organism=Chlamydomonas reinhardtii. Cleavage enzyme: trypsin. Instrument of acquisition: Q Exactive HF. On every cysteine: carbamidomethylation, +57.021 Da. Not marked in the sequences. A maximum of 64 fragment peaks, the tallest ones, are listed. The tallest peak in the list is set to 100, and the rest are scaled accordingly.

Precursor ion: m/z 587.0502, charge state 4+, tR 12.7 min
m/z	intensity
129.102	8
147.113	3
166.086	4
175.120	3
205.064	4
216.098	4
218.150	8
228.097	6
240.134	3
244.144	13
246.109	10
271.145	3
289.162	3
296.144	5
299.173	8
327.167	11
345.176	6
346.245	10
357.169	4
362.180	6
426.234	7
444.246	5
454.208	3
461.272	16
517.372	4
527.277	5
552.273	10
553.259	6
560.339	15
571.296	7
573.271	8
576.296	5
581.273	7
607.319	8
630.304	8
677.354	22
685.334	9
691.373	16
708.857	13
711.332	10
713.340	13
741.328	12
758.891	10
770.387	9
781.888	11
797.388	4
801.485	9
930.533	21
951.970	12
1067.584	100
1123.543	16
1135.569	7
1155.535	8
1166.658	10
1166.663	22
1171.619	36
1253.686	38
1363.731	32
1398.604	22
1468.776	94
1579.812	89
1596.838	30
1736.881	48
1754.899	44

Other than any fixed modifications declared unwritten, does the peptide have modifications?
Yes, modified as follows: oxidation on M6.

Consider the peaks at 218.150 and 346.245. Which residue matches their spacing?
The match is lysine (K): gap 128.095, residue mass 128.095.

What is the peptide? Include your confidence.
1) SGTVVM[Oxidation]GTQSQSVHEQLVDKAK, 0.99

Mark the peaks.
{"129.102": "y1-H2O+", "147.113": "y1+", "205.064": "internal-M[Oxidation]G", "216.098": "internal-QS", "218.150": "y2+", "228.097": "b3-H2O+", "246.109": "b3+", "327.167": "b4-H2O+", "345.176": "b4+", "346.245": "y3+", "426.234": "b5-H2O+", "444.246": "b5+", "461.272": "y4+", "560.339": "y5+", "573.271": "b6-H2O+", "691.373": "y12++", "801.485": "y7+", "930.533": "y8+", "1067.584": "y9+", "1166.658": "y10+", "1253.686": "y11+", "1363.731": "y12-H2O+", "1468.776": "y13+", "1579.812": "y14-NH3+", "1596.838": "y14+", "1736.881": "y16-H2O+", "1754.899": "y16+"}